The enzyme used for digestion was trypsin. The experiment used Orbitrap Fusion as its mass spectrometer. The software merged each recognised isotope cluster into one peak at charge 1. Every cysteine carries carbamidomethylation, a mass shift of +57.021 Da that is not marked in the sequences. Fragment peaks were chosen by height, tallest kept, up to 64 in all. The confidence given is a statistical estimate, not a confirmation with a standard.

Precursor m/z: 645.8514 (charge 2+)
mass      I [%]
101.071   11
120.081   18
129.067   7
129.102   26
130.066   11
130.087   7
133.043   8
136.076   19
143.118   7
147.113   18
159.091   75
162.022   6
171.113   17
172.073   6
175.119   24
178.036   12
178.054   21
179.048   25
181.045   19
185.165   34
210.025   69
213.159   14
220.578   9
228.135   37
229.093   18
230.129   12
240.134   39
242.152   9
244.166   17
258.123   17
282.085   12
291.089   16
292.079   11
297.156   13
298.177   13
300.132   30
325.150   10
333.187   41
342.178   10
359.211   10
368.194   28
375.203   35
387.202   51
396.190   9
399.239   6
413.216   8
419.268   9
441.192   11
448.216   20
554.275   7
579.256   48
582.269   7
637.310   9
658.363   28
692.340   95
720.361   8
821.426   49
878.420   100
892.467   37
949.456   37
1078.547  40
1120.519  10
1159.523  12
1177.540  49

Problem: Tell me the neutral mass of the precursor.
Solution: It is 1289.688 Da, since (m/z − 1.00728) × 2 gives that value.

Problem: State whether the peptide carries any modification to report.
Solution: Negative.

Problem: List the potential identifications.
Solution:
* VIWAYGQQGLR | confident

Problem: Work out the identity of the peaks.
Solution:
101.071	imm(Q)
136.076	imm(Y)
159.091	imm(W)
175.119	y1
185.165	a2
213.159	b2
399.239	b3
658.363	y6
821.426	y7
892.467	y8
1078.547	y9

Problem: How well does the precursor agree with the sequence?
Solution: The expected m/z is 645.8513, making the error +0.1 ppm.